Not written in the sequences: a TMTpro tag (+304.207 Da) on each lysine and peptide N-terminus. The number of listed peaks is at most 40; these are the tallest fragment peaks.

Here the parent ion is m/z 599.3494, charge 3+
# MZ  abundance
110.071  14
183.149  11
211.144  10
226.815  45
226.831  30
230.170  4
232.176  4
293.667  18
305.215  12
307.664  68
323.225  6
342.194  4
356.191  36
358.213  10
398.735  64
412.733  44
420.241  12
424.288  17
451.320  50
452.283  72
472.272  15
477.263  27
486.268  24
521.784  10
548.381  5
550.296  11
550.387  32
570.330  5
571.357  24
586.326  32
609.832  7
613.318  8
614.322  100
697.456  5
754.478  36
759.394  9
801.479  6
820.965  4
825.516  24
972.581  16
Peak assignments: 110.071 immonium H, 183.149 int PL-CO, 211.144 int PL, 305.215 cleaved tag, 307.664 b3(2+), 356.191 b4(2+), 358.213 int PLF, 412.733 b5(2+), 420.241 b1, 451.320 y1, 477.263 b2, 486.268 b6(2+), 521.784 b7(2+), 550.296 b8(2+), 550.387 y2, 586.326 a3, 614.322 b3, 697.456 y3, 754.478 y4, 825.516 y5, 972.581 y6
Possible identities:
#1 DGHPLFAGFVK | 99%
Modifications: only the fixed ones
Mass error: -0.8 ppm
Matched intensity: 63%
Cleavages seen: 10 of 10
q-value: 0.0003

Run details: Protein digestion was performed with trypsin. MS instrument: Orbitrap Fusion Lumos.